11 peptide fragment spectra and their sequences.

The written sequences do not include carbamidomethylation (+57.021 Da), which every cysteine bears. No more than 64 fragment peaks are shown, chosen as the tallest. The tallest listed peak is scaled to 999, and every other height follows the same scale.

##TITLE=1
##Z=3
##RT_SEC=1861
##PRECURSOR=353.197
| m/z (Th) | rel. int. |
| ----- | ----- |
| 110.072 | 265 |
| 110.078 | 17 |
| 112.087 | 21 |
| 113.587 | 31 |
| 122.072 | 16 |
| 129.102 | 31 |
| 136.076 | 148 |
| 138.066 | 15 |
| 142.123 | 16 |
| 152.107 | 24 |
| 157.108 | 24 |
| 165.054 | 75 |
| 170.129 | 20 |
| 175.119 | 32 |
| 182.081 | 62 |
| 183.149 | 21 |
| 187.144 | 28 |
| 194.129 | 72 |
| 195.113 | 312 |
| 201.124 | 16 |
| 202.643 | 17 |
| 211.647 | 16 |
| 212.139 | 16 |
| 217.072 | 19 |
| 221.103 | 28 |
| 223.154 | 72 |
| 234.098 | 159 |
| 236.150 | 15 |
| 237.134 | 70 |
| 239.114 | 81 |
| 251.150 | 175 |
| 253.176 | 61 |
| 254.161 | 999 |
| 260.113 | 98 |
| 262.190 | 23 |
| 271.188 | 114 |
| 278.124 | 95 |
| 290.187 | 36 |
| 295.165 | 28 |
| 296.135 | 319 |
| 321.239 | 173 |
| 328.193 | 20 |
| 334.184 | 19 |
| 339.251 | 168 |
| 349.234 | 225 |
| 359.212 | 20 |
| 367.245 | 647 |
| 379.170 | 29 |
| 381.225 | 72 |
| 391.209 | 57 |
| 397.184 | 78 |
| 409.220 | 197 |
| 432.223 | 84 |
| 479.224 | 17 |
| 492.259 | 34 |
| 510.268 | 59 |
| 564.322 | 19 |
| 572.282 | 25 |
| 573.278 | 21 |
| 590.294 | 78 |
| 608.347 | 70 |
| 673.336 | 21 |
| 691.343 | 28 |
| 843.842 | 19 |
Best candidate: RPITGTHLY
Estimated probability: 0.99
Close rivals: none found
Theoretical neutral mass: 1056.5716 Da | Matched intensity: 68% | Backbone bonds with an ion: 6 of 8
Labelled peaks:
H immonium	110.072
R-NH3 immonium	112.087
Y immonium	136.076
b3-H2O^2+	175.119
y1	182.081
internal TH-H2O	221.103
internal HL-CO	223.154
b2-H2O	236.150
b2-NH3	237.134
internal TH	239.114
internal HL	251.150
b2	254.161
internal GTH-H2O	278.124
y2	295.165
internal GTH	296.135
a3	339.251
b3-H2O	349.234
b3	367.245
internal TGTH	397.184
internal GTHL	409.220
y3	432.223
y5-H2O	572.282
y5	590.294
b6-H2O	608.347
y6	691.343

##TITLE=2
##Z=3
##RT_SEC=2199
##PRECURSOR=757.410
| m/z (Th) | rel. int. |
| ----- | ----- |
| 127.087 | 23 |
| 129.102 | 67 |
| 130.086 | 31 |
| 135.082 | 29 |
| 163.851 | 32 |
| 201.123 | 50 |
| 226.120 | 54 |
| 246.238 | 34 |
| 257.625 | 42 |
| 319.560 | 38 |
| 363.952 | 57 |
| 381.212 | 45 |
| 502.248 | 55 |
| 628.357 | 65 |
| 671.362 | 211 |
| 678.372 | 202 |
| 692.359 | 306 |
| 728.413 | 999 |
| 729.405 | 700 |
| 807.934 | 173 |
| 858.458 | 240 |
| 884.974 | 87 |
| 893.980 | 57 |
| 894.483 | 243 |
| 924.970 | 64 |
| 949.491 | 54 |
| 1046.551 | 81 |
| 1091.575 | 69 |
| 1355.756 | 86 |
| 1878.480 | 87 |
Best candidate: VTGPQATTGTPLVTMRPASQAGK via the M+1 peak
Estimated probability: 0.90
Close rivals: none found
Theoretical neutral mass: 2268.1896 Da | Matched intensity: 38% | Backbone bonds with an ion: 7 of 22
Labelled peaks:
y1-H2O	129.102
y1-NH3	130.086
b2	201.123
y20^3+	671.362
y13^2+	678.372
y16^2+	807.934
y17^2+	858.458
y18-H2O^2+	884.974
y18^2+	893.980
y18^2+ 13C	894.483
b19-H2O^2+	924.970
y19-NH3^2+	949.491
y10	1046.551
y13	1355.756

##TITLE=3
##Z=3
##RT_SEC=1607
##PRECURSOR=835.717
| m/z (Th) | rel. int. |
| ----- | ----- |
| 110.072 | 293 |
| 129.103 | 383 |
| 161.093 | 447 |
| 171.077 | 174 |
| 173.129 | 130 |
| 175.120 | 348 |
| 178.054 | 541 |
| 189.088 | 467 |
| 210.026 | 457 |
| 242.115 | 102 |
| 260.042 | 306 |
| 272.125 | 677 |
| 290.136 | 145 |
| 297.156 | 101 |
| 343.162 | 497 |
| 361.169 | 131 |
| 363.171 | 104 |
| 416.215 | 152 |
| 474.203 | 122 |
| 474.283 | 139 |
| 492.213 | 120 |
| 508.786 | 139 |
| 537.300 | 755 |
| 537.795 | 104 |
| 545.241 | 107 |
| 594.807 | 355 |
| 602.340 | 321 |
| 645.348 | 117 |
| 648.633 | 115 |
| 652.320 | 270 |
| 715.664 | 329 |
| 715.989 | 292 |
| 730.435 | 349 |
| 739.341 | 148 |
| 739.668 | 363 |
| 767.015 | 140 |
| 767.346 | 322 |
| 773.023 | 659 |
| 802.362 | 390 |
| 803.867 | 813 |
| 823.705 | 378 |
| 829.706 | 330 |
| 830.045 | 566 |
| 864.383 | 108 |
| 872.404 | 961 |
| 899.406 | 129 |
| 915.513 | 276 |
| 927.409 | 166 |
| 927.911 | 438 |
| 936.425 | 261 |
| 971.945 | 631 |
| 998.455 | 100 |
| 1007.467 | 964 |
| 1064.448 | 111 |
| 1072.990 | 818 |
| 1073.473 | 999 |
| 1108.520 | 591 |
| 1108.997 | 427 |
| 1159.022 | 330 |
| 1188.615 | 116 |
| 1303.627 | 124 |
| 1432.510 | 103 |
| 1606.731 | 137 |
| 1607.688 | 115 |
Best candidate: TSTAMAAQHGMDDDGTGQKQIWR
Estimated probability: 0.99
Close rivals: none found
Theoretical neutral mass: 2504.1173 Da | Matched intensity: 69% | Backbone bonds with an ion: 18 of 22
Labelled peaks:
H immonium	110.072
a2	161.093
b2-H2O	171.077
y1	175.120
b2	189.088
b3-H2O	272.125
b3	290.136
b4-H2O	343.162
b4	361.169
b5-H2O	474.203
y3	474.283
b5	492.213
y8^2+	508.786
y9^2+	537.300
b6-H2O	545.241
y10^2+	594.807
y4	602.340
y11^2+	652.320
y5	730.435
y20^3+	739.341
y21^3+	773.023
y14^2+	803.867
parent-H2O^3+	829.706
parent-NH3^3+	830.045
y15^2+	872.404
b9	899.406
y7	915.513
y16-H2O^2+	927.409
y16-NH3^2+	927.911
y16^2+	936.425
y17^2+	971.945
y18-H2O^2+	998.455
y18^2+	1007.467
b21-NH3^2+	1064.448
b21^2+	1072.990
y20^2+	1108.520
y21^2+	1159.022
y10	1188.615
y11	1303.627
y14	1606.731

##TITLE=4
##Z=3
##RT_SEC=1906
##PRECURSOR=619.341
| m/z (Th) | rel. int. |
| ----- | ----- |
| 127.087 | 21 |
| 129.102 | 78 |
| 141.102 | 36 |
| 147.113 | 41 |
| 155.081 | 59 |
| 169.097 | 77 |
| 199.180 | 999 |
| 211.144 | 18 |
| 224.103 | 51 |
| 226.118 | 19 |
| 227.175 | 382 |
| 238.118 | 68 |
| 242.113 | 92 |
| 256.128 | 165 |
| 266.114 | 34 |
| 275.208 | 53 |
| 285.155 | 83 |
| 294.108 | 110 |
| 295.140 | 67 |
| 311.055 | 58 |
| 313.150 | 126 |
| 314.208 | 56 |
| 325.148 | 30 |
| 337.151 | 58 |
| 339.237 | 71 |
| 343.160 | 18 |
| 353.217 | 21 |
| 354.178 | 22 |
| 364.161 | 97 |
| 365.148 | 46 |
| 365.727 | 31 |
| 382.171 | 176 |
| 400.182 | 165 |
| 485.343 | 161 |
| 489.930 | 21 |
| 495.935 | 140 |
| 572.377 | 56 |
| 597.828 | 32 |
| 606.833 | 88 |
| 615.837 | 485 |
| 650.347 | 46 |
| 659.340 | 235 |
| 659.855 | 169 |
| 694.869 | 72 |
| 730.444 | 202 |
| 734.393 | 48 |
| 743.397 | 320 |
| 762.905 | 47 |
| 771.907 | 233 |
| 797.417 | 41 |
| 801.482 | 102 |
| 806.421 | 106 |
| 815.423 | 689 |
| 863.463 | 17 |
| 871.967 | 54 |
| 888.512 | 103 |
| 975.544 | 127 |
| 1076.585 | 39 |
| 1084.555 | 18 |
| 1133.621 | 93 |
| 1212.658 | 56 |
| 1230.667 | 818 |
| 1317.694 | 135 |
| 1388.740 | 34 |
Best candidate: LLSGPASPGTSSAASSPLKK
Estimated probability: 0.99
Close rivals: none found
Theoretical neutral mass: 1855.0051 Da | Matched intensity: 80% | Backbone bonds with an ion: 17 of 19
Labelled peaks:
internal GP-CO	127.087
y1-H2O	129.102
internal PA-CO	141.102
y1	147.113
internal GP	155.081
internal PA	169.097
a2	199.180
internal PL	211.144
internal SGP-H2O	224.103
internal GPA	226.118
b2	227.175
internal PAS-H2O	238.118
internal SGP	242.113
internal PAS	256.128
y2	275.208
internal SGPA	313.150
b3	314.208
internal PLK	339.237
internal SPGT	343.160
b4-H2O	353.217
y7^2+	365.727
y4	485.343
y5	572.377
y13-H2O^2+	606.833
y13^2+	615.837
y14-H2O^2+	650.347
y15^2+	694.869
y7	730.444
y16-H2O^2+	734.393
y16^2+	743.397
y17-H2O^2+	762.905
y17^2+	771.907
y8	801.482
y18-H2O^2+	806.421
y18^2+	815.423
b10-H2O	863.463
y19^2+	871.967
y9	888.512
y10	975.544
y11	1076.585
y12	1133.621
y13-H2O	1212.658
y13	1230.667
y14	1317.694
y15	1388.740

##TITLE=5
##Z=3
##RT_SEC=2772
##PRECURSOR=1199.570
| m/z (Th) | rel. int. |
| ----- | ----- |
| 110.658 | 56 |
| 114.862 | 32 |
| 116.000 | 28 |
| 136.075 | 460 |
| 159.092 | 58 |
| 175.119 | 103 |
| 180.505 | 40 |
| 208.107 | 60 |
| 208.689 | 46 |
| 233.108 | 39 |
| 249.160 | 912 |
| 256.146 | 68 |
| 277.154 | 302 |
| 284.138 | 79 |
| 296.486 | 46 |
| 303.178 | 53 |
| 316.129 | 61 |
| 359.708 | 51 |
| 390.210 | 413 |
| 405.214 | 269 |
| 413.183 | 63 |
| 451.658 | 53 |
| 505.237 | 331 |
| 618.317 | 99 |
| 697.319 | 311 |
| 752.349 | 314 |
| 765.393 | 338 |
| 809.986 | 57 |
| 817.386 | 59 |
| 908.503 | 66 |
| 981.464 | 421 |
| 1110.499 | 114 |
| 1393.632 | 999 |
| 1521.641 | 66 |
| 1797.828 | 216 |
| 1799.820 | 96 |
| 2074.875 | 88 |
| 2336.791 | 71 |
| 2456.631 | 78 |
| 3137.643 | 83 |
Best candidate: GM(+15.99)SHEEDQLIPNLYRYIQPWESEFIDSQR
Estimated probability: 0.90
Close rivals: none found
Theoretical neutral mass: 3595.6678 Da | Matched intensity: 86% | Backbone bonds with an ion: 10 of 28
Labelled peaks:
Y immonium	136.075
W immonium	159.092
y1	175.119
internal LY-CO	249.160
internal PW-CO	256.146
internal LY	277.154
internal PW	284.138
y2	303.178
internal WE	316.129
y3	390.210
internal YIQ	405.214
internal PWE	413.183
y4	505.237
y5	618.317
y11^2+	697.319
y12-H2O^2+	752.349
y6	765.393
y8	981.464
y9	1110.499
y11	1393.632
y14	1797.828
b15	1799.820

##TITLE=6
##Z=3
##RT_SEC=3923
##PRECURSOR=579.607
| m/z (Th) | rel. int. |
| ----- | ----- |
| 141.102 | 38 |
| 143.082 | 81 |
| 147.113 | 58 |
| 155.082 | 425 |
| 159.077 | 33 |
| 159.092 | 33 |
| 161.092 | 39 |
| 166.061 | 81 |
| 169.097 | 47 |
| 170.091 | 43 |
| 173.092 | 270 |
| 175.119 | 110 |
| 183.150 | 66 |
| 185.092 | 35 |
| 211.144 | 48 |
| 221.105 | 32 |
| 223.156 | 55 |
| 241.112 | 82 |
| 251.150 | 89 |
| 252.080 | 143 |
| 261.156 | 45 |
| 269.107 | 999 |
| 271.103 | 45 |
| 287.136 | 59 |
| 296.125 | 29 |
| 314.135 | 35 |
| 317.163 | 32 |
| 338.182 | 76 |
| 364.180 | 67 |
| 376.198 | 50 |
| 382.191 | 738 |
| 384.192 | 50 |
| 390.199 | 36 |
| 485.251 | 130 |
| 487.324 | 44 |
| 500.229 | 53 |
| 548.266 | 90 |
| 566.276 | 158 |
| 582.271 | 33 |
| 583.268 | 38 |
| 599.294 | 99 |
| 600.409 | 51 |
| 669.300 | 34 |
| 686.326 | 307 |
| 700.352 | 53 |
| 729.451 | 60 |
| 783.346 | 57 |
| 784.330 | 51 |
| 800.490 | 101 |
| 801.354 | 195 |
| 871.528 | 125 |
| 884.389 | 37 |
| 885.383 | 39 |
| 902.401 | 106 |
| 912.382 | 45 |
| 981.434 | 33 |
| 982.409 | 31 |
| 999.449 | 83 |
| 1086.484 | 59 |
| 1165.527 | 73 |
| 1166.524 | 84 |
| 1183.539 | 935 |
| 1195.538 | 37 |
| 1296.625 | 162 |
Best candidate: RM(+15.99)HLPSPTDSNFYR
Estimated probability: 0.90
Close rivals: none found
Theoretical neutral mass: 1735.8100 Da | Matched intensity: 39% | Backbone bonds with an ion: 11 of 13
Labelled peaks:
y1	175.119
b3^2+	221.105
internal PTD-H2O	296.125
internal PTD	314.135
y2	338.182
y3	485.251
y8^2+	500.229
y4-NH3	582.271
y10-H2O^2+	583.268
y4	599.294
y5-NH3	669.300
y5	686.326
y6-H2O	783.346
y6-NH3	784.330
y6	801.354
y7-H2O	884.389
y7-NH3	885.383
y7	902.401
y8-H2O	981.434
y8	999.449
y9	1086.484
y10-H2O	1165.527
y10-H2O 13C	1166.524
y10	1183.539
y11	1296.625

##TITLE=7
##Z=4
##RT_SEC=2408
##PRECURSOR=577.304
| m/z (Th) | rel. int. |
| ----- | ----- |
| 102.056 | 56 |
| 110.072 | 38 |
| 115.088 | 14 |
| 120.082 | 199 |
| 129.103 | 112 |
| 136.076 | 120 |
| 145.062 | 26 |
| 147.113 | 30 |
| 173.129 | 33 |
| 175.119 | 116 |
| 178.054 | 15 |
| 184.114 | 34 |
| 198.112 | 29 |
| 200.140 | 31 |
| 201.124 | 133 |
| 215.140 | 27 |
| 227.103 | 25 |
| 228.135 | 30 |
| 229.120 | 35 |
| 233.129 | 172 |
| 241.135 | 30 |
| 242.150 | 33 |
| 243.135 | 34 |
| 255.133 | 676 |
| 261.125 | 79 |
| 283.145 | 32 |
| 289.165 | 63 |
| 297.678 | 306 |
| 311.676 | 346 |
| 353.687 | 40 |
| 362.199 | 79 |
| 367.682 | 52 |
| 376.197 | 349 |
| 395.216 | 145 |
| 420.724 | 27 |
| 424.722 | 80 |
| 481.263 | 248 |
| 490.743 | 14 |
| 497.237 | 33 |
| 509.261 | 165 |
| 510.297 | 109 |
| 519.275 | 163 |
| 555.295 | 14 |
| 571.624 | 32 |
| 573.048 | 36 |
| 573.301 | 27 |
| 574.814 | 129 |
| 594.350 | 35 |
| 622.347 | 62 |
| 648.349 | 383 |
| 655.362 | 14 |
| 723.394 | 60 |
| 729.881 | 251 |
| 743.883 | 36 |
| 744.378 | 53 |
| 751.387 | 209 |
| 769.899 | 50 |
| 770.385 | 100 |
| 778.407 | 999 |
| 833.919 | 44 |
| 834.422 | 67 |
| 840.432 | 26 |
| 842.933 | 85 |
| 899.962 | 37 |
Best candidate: RTHNLEPYFESFINNLRR
Estimated probability: 0.99
Close rivals: none found
Theoretical neutral mass: 2305.1716 Da | Matched intensity: 81% | Backbone bonds with an ion: 9 of 17
Labelled peaks:
E immonium	102.056
H immonium	110.072
F immonium	120.082
Y immonium	136.076
y1	175.119
b3^2+	198.112
internal NL-CO	200.140
internal LE-CO	215.140
internal EP	227.103
internal NL	228.135
internal PY-CO	233.129
internal LE	243.135
b4^2+	255.133
internal PY	261.125
b5^2+	311.676
b6-NH3^2+	367.682
b6^2+	376.197
b3	395.216
b7^2+	424.722
a4	481.263
b4	509.261
y8^2+	510.297
y12^3+	519.275
parent-NH3^4+	573.048
parent-NH3^4+ 13C	573.301
y9^2+	574.814
a5	594.350
b5	622.347
y10^2+	648.349
y5-NH3	655.362
a6	723.394
y11^2+	729.881
b6	751.387
y12-NH3^2+	769.899
y12^2+	778.407
y13-H2O^2+	833.919
y13-NH3^2+	834.422
y13^2+	842.933

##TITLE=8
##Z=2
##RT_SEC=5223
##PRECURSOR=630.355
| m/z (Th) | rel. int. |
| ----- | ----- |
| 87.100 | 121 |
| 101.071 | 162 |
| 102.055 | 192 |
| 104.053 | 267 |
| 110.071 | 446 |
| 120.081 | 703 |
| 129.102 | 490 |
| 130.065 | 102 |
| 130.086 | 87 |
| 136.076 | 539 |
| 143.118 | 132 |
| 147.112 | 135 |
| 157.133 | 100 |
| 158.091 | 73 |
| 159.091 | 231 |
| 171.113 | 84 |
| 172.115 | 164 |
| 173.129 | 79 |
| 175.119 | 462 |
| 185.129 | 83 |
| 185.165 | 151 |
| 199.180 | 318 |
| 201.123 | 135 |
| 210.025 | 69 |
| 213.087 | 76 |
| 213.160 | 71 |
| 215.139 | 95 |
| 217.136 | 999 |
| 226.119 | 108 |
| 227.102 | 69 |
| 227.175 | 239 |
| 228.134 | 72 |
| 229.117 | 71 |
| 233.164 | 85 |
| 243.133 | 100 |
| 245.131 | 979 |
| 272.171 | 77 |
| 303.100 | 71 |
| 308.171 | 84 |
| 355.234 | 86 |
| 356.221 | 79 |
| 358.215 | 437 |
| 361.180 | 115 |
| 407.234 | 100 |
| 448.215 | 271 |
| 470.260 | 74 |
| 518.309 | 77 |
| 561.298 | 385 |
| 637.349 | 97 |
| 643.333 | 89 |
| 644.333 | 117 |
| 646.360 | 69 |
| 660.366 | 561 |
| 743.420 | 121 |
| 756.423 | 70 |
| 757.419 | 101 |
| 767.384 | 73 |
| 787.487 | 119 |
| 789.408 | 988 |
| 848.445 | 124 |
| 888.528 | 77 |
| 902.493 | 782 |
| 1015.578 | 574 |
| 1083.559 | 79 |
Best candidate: MLLLEVISGER
Estimated probability: 0.99
Close rivals: none found
Theoretical neutral mass: 1258.6955 Da | Matched intensity: 59% | Backbone bonds with an ion: 8 of 10
Labelled peaks:
E immonium	102.055
M immonium	104.053
y1-NH3	158.091
internal IS-CO	173.129
y1	175.119
internal VI-CO	185.165
internal LL-CO	199.180
internal IS	201.123
internal VI	213.160
internal LE-CO	215.139
a2	217.136
internal LL	227.175
internal EV	229.117
internal LE	243.133
b2	245.131
b3	358.215
y3	361.180
y4	448.215
y5	561.298
y6	660.366
y7	789.408
y8	902.493
y9	1015.578

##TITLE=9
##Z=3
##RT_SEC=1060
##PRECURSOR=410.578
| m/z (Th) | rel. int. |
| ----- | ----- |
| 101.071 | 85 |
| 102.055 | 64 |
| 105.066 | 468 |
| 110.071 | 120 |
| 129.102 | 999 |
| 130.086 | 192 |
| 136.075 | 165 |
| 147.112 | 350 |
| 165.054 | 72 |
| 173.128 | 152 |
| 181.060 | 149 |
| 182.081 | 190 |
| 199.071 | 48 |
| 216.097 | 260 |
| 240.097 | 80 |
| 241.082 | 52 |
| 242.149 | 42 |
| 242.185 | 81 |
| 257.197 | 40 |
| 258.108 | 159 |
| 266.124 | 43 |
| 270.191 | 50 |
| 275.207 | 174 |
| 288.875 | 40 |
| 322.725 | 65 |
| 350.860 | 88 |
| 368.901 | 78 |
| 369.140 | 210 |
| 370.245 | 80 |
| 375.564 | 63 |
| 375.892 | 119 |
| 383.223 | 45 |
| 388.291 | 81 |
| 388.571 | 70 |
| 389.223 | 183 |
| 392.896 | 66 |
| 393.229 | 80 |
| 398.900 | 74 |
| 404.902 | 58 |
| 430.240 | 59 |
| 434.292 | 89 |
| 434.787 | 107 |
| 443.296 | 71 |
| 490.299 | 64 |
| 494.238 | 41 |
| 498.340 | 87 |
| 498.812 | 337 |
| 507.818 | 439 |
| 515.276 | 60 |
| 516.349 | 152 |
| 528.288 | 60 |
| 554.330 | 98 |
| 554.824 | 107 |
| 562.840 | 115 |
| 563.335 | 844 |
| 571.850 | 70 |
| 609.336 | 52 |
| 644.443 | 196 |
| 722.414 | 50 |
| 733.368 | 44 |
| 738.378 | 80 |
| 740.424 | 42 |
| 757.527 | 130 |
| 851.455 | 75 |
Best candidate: SQEQIKQIKK
Estimated probability: 0.99
Close rivals: none found
Theoretical neutral mass: 1228.7139 Da | Matched intensity: 61% | Backbone bonds with an ion: 9 of 9
Labelled peaks:
Q immonium	101.071
E immonium	102.055
y1-H2O	129.102
y1-NH3	130.086
y1	147.112
b2-NH3	199.071
b2	216.097
internal QE-H2O	240.097
internal QI	242.149
internal IK	242.185
y2-H2O	257.197
internal QE	258.108
y2	275.207
y5^2+	322.725
internal QIK	370.245
y3	388.291
parent-NH3^3+	404.902
y7-NH3^2+	434.787
y7^2+	443.296
y4-H2O	498.340
y8-H2O^2+	498.812
y8^2+	507.818
y4	516.349
y9-H2O^2+	562.840
y9-NH3^2+	563.335
y9^2+	571.850
y5	644.443
y6	757.527

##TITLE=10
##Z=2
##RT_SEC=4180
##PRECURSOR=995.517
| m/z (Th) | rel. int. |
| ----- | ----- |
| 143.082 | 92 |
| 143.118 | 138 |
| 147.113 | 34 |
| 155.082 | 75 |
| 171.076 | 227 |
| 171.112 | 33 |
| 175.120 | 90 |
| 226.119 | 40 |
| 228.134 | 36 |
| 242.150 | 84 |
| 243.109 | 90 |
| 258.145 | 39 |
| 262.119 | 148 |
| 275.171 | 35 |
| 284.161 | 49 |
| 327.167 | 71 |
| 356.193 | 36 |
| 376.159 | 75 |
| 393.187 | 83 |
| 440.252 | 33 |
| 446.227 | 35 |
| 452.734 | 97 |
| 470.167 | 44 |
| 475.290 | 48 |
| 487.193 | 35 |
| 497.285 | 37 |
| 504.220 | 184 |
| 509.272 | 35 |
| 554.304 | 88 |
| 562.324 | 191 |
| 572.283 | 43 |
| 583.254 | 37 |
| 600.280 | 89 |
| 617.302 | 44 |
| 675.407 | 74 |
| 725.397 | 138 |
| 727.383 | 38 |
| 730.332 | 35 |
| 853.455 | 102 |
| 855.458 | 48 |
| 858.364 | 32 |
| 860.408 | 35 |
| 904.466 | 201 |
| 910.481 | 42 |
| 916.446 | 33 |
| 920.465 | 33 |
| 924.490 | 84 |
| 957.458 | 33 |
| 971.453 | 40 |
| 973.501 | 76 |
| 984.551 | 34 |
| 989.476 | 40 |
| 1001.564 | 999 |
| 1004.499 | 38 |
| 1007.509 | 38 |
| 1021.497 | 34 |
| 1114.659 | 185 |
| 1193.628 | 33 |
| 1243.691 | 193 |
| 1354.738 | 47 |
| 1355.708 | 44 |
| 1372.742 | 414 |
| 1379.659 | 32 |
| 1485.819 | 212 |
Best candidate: FNNQIEELPTQISSLQK via the M+1 peak
Estimated probability: 0.90
Close rivals: none found
Theoretical neutral mass: 1988.0215 Da | Matched intensity: 60% | Backbone bonds with an ion: 12 of 16
Labelled peaks:
y1	147.113
internal QI	242.150
internal NQ	243.109
y2-NH3	258.145
b2	262.119
y2	275.171
internal PTQ	327.167
internal NQI	356.193
b3	376.159
internal LPTQ	440.252
y4	475.290
b4-NH3	487.193
b4	504.220
y5	562.324
b5-NH3	600.280
b5	617.302
y6	675.407
y15-H2O^2+	855.458
b7-NH3	858.364
b8-NH3	971.453
y9-NH3	984.551
y9	1001.564
y10	1114.659
y11	1243.691
y12-H2O	1354.738
y12-NH3	1355.708
y12	1372.742
y13	1485.819

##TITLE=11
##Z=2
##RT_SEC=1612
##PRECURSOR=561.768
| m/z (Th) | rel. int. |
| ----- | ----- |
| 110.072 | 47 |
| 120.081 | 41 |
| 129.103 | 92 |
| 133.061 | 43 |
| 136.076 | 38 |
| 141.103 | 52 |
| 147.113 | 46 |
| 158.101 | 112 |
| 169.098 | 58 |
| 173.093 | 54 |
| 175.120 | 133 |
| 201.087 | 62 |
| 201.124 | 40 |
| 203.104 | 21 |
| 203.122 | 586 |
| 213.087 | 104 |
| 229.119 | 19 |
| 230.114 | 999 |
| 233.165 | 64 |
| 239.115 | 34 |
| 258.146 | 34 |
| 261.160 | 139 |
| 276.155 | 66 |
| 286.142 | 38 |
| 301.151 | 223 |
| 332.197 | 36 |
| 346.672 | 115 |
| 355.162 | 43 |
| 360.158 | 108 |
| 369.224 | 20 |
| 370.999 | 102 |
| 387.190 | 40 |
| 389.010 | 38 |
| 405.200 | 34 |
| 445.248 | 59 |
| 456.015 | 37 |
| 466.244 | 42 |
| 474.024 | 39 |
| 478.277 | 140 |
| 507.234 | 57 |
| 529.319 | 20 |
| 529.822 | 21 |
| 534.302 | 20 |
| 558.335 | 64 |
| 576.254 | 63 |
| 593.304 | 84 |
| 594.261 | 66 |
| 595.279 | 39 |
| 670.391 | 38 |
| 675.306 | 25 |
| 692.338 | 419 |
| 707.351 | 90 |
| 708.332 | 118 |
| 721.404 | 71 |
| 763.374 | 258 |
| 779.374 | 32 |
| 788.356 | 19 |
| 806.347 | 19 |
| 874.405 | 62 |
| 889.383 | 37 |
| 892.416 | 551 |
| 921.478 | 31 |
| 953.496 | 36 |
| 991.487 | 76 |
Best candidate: MVEAPEQYR
Estimated probability: 0.99
Close rivals: none found
Theoretical neutral mass: 1121.5175 Da | Matched intensity: 40% | Backbone bonds with an ion: 7 of 8
Labelled peaks:
Y immonium	136.076
y1	175.120
a2	203.122
y5^2+	346.672
internal PEQ	355.162
b3	360.158
y3	466.244
y4	595.279
y5-NH3	675.306
y5	692.338
y6	763.374
y7-H2O	874.405
y7	892.416
y8	991.487

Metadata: Sample: Homo sapiens. Fragmentation technique: HCD.